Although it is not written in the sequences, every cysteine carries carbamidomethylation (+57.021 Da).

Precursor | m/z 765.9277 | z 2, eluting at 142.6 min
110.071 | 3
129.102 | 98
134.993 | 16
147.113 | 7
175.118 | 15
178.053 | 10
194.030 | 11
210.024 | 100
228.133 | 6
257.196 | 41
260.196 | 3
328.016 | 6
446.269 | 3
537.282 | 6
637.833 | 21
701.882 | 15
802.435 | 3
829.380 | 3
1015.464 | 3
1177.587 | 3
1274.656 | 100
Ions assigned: 1274.656 (y11), 129.102 (y1-H2O), 257.196 (b2), 637.833 (y11++), 701.882 (y12++), 147.113 (y1), 537.282 (y9-NH3++), 446.269 (y3), 260.196 (y2)
Call: KKPSTSELVDWLK
Estimated probability: 0.99
Other contenders: none in contention
Molecular formula: C70H115N17O21; Intensity explained: 62%; Backbone bonds with an ion: 5 of 12; Protein: ATPase, AAA family (PP_4573, Q88E93); Residues: 219-231; Residues whose order the peaks leave open: P3-D10

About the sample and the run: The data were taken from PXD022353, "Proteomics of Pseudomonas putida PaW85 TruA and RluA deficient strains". The biological source of the sample is Pseudomonas putida KT2440. Sample details: strain: PaW85 (KT2440 isogenic); material: whole cells; genotype: truA deletion; medium: M9 glucose + casamino acids; time: mid-log phase. The digest was prepared with trypsin. MS instrument: LTQ Orbitrap XL.